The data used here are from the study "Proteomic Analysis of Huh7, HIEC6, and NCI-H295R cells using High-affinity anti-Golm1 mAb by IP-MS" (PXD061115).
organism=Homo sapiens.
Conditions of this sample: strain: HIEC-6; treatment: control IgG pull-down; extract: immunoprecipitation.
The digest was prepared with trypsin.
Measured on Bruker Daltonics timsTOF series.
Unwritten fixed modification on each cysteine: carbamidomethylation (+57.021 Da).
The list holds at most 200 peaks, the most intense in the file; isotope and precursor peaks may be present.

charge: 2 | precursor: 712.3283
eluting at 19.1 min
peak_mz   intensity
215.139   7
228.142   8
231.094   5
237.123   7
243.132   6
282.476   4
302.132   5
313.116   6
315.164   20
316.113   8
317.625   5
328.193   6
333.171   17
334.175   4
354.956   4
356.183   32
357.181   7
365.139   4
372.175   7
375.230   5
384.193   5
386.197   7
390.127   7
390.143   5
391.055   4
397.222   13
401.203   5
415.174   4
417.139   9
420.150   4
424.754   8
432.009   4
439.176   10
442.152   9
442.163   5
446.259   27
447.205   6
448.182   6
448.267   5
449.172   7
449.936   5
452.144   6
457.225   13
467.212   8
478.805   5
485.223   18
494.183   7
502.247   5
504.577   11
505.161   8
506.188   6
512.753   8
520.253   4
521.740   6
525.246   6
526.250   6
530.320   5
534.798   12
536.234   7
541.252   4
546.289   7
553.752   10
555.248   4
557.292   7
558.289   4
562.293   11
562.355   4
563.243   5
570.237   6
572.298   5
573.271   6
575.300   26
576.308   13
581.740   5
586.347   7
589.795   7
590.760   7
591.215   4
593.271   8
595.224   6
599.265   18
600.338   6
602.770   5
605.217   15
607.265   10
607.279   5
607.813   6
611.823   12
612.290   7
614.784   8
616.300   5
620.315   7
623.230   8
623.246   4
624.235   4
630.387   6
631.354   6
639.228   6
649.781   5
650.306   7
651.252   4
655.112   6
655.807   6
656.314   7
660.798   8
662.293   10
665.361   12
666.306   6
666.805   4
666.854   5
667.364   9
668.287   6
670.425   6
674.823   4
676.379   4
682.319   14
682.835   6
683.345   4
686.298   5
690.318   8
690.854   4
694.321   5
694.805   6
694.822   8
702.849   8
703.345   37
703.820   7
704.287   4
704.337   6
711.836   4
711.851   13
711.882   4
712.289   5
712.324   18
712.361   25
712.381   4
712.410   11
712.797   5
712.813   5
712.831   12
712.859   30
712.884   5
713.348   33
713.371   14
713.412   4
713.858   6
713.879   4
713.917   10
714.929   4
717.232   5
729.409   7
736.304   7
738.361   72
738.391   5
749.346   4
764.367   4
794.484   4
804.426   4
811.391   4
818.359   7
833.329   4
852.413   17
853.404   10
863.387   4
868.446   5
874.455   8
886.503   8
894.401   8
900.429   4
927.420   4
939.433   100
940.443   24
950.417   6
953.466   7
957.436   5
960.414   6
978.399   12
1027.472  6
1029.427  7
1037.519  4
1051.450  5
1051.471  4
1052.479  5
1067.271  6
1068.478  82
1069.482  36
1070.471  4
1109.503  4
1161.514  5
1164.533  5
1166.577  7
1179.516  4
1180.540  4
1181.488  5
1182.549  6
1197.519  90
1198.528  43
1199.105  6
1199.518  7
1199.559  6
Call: [+42.0106]-ALEESNYELEGK
Estimated confidence: strong
Modified residues: acetylation on the N-terminus
Elemental formula: C61H94N14O25
Error: -6.6 ppm
From protein: Keratin, type I cytoskeletal 10 (KRT10, P13645)
Organism: Homo sapiens
Order not shown by the fragments: L9-K12
Peak annotations:
215.139 internal LE-CO
243.132 internal LE
315.164 y3-H2O
356.183 b3
372.175 internal LEE
446.259 y4
457.225 a4
467.212 b4-H2O
485.223 b4
494.183 internal ESNY
557.292 y5-H2O
575.300 y5
576.308 y5 iso1
599.265 y10^2
655.807 y11^2
656.314 y11^2 iso1
668.287 b6-H2O
686.298 b6
703.820 precursor-NH3^2
712.324 precursor^2
738.361 y6
852.413 y7
939.433 y8
940.443 y8 iso1
978.399 b8
1051.450 y9-NH3
1068.478 y9
1069.482 y9 iso1
1179.516 y10-H2O
1197.519 y10
1198.528 y10 iso1